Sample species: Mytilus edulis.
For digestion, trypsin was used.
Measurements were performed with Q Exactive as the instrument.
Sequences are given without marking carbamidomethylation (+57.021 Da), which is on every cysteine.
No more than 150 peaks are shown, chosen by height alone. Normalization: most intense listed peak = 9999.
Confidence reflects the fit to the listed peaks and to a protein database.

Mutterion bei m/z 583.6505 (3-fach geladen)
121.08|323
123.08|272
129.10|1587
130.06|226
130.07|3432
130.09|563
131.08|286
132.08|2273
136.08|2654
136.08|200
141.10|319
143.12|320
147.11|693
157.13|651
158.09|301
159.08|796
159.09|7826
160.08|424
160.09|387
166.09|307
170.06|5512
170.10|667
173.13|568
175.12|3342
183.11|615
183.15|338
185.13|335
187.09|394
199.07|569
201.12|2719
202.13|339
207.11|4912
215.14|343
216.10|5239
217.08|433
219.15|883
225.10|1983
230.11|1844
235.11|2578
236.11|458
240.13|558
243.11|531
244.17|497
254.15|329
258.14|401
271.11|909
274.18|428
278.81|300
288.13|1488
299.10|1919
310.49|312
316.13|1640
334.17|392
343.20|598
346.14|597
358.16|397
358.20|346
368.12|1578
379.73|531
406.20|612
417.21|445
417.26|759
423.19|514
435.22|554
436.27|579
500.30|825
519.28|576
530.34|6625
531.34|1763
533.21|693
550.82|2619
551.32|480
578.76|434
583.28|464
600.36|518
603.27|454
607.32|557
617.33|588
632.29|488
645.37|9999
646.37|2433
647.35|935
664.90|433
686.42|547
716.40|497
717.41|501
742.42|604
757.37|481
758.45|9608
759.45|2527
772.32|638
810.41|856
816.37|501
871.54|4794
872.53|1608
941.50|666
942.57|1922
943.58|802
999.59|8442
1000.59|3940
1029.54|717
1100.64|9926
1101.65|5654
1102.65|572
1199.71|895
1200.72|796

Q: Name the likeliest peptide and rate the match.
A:
- WESFVTGALLDINKR - 0.99

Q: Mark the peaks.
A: y1 at 175.12; y3 at 417.26; y4 at 530.34; y5 at 645.37; y6 at 758.45; y6++ at 379.73; y7 at 871.54; y7++ at 436.27; y8 at 942.57; y9 at 999.59; y9++ at 500.30; y10 at 1100.64; y10++ at 550.82; y11 at 1199.71; y11++ at 600.36; y13++ at 717.41; b2 at 316.13; y1-NH3 at 158.09; a2 at 288.13; internal TG-CO at 131.08; internal AL-CO at 157.13; internal TG at 159.08; internal VT-CO at 173.13; internal VT-H2O at 183.11; internal AL at 185.13; internal ES-H2O at 199.07; internal VT at 201.12; internal SF-CO at 207.11; internal ES at 217.08; internal TGA at 230.11; internal SF at 235.11; internal VTG-H2O at 240.13; internal VTG at 258.14; internal SFV at 334.17; internal TGAL at 343.20; internal SFVT at 435.22; imm(W) at 159.09; imm(W) isotope at 160.09; internal VT isotope at 202.13; internal SF isotope at 236.11; y4 isotope at 531.34; y10++ isotope at 551.32; y5 isotope at 646.37; y6 isotope at 759.45; y8 isotope at 943.58; y9 isotope at 1000.59; y10 isotope at 1101.65; y10 2nd isotope at 1102.65; y11 isotope at 1200.72

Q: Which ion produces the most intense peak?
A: Peak at m/z 645.37, assigned y5: the last 5 residues (DINKR), charge 1+.

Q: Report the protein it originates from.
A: Serine/threonine-protein phosphatase 6 regulatory subunit 1,Serine/threonine-protein phosphatase 6 regulatory subunit 3 (MEDL_39298, A0A8S3T6W0), residues 333 to 347 (other genes whose proteins hold it: 1).

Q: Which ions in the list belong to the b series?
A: b2.